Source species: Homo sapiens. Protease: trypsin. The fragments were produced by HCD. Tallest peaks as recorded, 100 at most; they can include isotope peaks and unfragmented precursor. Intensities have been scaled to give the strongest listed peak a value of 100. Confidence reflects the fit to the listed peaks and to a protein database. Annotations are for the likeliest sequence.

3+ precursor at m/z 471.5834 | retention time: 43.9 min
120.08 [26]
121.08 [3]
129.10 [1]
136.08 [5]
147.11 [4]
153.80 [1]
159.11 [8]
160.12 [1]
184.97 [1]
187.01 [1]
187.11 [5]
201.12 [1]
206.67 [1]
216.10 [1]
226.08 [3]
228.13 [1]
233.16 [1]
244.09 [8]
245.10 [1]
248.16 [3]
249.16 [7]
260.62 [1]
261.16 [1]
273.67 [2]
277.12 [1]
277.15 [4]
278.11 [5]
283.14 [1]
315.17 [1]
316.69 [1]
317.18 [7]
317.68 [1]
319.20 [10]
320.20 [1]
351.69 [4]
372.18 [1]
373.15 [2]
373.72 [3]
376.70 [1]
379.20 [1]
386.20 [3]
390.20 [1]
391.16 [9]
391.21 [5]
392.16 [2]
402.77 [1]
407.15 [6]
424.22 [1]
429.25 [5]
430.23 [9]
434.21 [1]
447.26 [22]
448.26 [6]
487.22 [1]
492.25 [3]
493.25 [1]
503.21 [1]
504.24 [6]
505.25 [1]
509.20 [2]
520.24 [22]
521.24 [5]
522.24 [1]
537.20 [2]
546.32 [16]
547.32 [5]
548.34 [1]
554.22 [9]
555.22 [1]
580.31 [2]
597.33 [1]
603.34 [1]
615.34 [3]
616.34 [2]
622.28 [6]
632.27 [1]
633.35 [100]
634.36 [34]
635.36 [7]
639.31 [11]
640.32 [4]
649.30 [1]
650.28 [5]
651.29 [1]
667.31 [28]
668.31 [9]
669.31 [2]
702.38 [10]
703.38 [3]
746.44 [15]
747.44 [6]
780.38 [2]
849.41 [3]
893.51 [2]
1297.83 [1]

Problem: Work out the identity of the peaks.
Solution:
120.08 → imm(F)
121.08 → imm(F) 13C
129.10 → y1-H2O
136.08 → imm(Y)
147.11 → y1
159.11 → int SV-CO
160.12 → int SV-CO 13C
187.11 → int SV
201.12 → int IS
216.10 → int NE-CO
226.08 → int NE-H2O
228.13 → int VQ
233.16 → int FI-CO
244.09 → int NE
245.10 → int NE 13C
248.16 → y2
249.16 → a2
261.16 → int FI
273.67 → y5²⁺
277.12 → int EF
277.15 → b2
278.11 → int YN
315.17 → int SVQ
317.18 → y6²⁺
317.68 → y6²⁺ 13C
319.20 → y3
320.20 → y3 13C
373.72 → y7²⁺
386.20 → int SVQA
390.20 → int EFI
407.15 → int YNE
429.25 → y4-H2O
430.23 → y4-NH3
447.26 → y4
448.26 → y4 13C
492.25 → a4
493.25 → a4 13C
503.21 → b4-NH3
504.24 → int NEFI
520.24 → b4
521.24 → b4 13C
546.32 → y5
547.32 → y5 13C
554.22 → int YNEF
555.22 → int YNEF 13C
615.34 → y6-H2O
633.35 → y6
634.36 → y6 13C
635.36 → y6 13C2
639.31 → a5
640.32 → a5 13C
649.30 → b5-H2O
650.28 → b5-NH3
651.29 → b5-NH3 13C
667.31 → b5
668.31 → b5 13C
746.44 → y7
747.44 → y7 13C
780.38 → b6
849.41 → b7-H2O
893.51 → y8

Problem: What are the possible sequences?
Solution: IYNEFISVQATK, very strong, 99%

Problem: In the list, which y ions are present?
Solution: y1, y2, y3, y4, y5, y6, y7 and y8.

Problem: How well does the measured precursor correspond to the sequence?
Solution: Taking 471.5855 as the calculated m/z, the error equals -4.5 ppm.

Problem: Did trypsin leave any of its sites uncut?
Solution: Zero.

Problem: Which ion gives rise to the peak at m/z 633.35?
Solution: Identity of m/z 633.35: y6 - the last 6 residues (SVQATK), charge 1+.